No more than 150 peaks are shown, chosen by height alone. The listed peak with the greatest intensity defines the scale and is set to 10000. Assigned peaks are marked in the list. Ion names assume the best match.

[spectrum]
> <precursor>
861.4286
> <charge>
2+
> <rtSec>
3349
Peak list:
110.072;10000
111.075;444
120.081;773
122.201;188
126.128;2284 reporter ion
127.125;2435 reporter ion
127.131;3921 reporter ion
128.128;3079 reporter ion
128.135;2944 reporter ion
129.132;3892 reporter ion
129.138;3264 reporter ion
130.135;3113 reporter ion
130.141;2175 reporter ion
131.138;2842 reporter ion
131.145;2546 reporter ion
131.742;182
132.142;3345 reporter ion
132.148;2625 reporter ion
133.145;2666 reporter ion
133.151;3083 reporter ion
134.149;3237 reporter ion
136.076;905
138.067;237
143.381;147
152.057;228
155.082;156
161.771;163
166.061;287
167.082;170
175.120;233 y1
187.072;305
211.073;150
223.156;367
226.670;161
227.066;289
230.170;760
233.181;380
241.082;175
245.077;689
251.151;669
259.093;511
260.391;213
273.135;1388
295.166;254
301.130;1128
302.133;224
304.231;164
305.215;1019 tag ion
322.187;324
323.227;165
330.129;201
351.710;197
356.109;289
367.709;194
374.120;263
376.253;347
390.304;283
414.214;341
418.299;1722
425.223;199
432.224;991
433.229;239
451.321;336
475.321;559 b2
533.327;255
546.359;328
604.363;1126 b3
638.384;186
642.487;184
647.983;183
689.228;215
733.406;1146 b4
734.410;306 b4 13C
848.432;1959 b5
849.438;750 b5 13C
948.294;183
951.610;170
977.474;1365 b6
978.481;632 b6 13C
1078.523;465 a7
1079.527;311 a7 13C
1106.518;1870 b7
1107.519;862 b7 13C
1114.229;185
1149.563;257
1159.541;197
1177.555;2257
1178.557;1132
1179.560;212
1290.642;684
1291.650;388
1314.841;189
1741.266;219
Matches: {"[TMTpro]-VAEEDEEGRLDR": 0.98}
Calculated mass: 1720.8552 Da
Precursor mass error: -7.3 ppm
Share of listed intensity explained: 63%
From protein: Zinc finger protein 830 (ZNF830, Q96NB3)
Position in protein: 292-303
Protein's organism: Homo sapiens
Order not shown by the fragments: V1-A2, G8-D11

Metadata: Sample origin: Homo sapiens. The sample: strain: LNCaP; material: nuclear lysate. The enzyme used for digestion was trypsin. Mass spectrometer: Orbitrap Exploris 480. Fragmentation method: HCD.